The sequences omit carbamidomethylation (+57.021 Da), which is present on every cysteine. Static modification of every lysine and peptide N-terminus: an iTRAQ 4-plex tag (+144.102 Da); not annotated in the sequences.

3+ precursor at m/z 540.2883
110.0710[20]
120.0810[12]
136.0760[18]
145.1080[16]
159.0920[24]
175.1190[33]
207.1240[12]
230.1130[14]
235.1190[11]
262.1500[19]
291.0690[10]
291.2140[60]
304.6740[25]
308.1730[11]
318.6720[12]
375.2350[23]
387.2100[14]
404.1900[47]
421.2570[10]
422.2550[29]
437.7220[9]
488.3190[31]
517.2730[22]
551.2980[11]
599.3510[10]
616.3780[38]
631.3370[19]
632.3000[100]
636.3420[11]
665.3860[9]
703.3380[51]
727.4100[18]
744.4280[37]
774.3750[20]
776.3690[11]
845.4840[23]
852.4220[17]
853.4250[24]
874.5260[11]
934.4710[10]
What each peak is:
145.1080	cleaved tag
175.1190	y1
230.1130	int. TQ
262.1500	y2
375.2350	y3
404.1900	b3
488.3190	y4
517.2730	b4
599.3510	y5-NH3
616.3780	y5
632.3000	b5
703.3380	b6
727.4100	y6-NH3
774.3750	b7
845.4840	y7
Leading candidate: GSDLDAATQQLLSR
ID confidence: almost certain
PTMs: only the fixed ones | Elemental formula: C64[13C]3H115N20[15N]O25 | Matched intensity: 51% | Bonds covered: 10 of 13 | Source protein: ATP synthase F(1) complex subunit alpha, mitochondrial (Atp5f1a, Q03265) | Position in protein: 450-463 | Species: Mus musculus | Measured neutral mass: 1617.843 Da | Specificity: one end was not made by the enzyme | Residues the ladder does not order: G1-D3, T8-Q9

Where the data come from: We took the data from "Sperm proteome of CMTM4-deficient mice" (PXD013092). Organism: Mus musculus. Sample details: material: sperm; itraq mix: Cmtm4 knockout and wild type. The peptides come from proteins digested with trypsin. Tandem mass spectra were obtained on Q Exactive.